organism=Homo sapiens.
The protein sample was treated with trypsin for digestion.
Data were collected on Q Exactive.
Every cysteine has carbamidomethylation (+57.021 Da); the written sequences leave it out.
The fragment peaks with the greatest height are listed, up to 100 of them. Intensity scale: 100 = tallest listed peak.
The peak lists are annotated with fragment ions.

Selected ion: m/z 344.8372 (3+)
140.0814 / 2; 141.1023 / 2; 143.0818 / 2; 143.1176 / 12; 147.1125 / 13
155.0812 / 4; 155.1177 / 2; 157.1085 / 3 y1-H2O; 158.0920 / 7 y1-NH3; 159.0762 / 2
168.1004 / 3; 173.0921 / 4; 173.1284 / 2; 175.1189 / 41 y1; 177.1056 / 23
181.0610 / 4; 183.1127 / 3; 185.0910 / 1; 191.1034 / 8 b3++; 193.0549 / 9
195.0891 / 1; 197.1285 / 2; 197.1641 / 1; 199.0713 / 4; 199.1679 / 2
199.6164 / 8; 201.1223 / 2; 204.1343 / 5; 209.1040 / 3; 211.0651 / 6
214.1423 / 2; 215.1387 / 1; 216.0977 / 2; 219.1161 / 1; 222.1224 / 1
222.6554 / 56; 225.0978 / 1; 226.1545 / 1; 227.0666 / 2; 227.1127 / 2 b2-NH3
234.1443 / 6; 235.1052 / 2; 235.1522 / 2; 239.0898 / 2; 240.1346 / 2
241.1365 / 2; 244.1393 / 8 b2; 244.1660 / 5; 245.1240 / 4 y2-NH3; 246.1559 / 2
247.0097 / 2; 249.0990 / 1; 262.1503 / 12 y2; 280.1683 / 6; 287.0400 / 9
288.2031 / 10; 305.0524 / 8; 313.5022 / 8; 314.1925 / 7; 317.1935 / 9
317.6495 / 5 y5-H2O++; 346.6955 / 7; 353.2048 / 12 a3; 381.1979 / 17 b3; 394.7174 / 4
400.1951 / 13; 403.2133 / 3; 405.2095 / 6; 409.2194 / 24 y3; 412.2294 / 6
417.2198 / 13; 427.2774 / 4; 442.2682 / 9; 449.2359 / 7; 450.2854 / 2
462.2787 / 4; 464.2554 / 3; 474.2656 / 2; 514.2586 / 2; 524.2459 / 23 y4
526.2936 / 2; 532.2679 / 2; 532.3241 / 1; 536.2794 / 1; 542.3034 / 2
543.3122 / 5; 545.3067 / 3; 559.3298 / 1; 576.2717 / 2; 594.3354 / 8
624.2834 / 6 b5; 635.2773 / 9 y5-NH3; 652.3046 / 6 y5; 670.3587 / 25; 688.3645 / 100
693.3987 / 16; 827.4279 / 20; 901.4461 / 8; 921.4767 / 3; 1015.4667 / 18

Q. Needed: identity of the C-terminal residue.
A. Arginine, written R.

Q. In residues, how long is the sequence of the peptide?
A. 8 residues in total.

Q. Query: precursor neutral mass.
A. M = (m/z − 1.00728) × 3 = 1031.490 Da.

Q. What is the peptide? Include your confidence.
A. RSHQDFSR [almost certain, 99%]

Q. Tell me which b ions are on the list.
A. b2, b3 and b5.